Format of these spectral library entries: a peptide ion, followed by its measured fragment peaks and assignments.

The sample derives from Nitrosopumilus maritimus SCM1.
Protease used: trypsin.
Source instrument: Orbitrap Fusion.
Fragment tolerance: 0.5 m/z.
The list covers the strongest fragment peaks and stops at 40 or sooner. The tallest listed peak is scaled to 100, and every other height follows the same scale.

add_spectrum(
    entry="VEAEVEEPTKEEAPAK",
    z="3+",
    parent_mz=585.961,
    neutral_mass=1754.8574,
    peakList=[(147.1, 10, "y1"), (173.1, 8), (183.1, 9), (201.1, 100, "a2"), (229.1, 63, "b2"), (230.1, 8), (300.2, 17, "b3"), (315.2, 25, "y3"), (330.1, 10), (358.1, 7), (386.2, 11, "y4"), (429.2, 12, "b4"), (485.8, 17, "y9^2"), (486.3, 9), (515.3, 8, "y5"), (541.3, 9, "y10-18^2"), (541.9, 8), (550.7, 8, "y10^2"), (614.9, 16, "y11^2"), (615.4, 9), (656.4, 16), (664.4, 29, "y12^2"), (664.9, 25), (720.4, 7), (728.9, 15, "y13^2"), (729.4, 16), (764.4, 89, "y14^2"), (764.9, 80), (765.4, 27), (819.9, 12, "y15-18^2"), (820.4, 12), (828.9, 25, "y15^2"), (829.4, 29), (829.9, 12), (970.5, 43, "y9"), (971.6, 23, "y9 isotope"), (1099.6, 15, "y10"), (1213.6, 7, "a11"), (1228.7, 19, "y11"), (1229.7, 7, "y11 isotope")]
)
Probability correct: 0.99

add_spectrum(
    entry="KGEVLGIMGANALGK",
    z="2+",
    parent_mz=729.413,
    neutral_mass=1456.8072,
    peakList=[(129.1, 80, "y1-18"), (130.1, 26), (136.1, 44), (147.1, 40, "y1"), (175.1, 27), (185.1, 21), (193.1, 33), (199.2, 25), (204.1, 49, "y2"), (221.1, 47), (222.1, 23), (227.2, 20), (246.2, 23), (315.2, 20, "b3"), (414.3, 33, "b4"), (499.3, 22, "a5"), (527.4, 29, "b5"), (568.9, 22), (569.3, 90), (569.9, 47), (570.4, 22), (630.5, 35, "y7"), (697.5, 35, "b7"), (717.4, 27), (720.9, 32, "precursor-18^2"), (761.5, 34, "y8"), (762.5, 21, "y8 isotope"), (779.4, 21), (892.6, 23), (926.6, 21), (931.6, 84, "y10"), (932.6, 31, "y10 isotope"), (1044.6, 41, "y11"), (1136.7, 20), (1137.7, 100), (1138.7, 37), (1139.7, 20), (1141.6, 27, "b12"), (1254.7, 20, "b13"), (1329.7, 23, "y14")]
)
Probability correct: 0.99